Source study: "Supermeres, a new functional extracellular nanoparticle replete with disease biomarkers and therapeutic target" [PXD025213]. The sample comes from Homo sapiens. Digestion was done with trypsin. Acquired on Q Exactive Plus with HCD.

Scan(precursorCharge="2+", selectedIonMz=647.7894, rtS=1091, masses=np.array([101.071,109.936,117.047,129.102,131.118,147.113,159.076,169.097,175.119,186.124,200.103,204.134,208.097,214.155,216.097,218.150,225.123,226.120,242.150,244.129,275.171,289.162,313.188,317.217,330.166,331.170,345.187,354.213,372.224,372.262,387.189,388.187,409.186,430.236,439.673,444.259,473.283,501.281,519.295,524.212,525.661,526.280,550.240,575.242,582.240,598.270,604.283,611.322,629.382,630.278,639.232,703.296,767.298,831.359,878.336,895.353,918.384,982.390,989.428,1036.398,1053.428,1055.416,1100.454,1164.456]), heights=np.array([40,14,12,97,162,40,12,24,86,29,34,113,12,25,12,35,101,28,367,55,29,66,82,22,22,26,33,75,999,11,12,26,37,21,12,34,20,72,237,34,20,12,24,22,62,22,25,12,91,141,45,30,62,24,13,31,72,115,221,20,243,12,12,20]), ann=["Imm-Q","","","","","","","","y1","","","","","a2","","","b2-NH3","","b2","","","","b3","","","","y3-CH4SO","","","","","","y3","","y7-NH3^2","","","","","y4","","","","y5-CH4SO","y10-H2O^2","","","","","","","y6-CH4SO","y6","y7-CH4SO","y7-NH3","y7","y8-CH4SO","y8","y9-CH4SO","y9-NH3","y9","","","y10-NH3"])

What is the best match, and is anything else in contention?
- IQASQQDDSM(ox)R | almost certain, 99%

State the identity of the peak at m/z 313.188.
What appears at m/z 313.188 is b3, namely the first 3 residues (IQA), charge 1+.

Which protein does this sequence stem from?
Lipolysis-stimulated lipoprotein receptor (LSR, Q86X29), residues 393 to 403.

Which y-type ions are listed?
y1, y3, y4, y6, y7, y8 and y9.

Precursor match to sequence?
The calculated m/z is 647.7882, so the error is +1.8 ppm.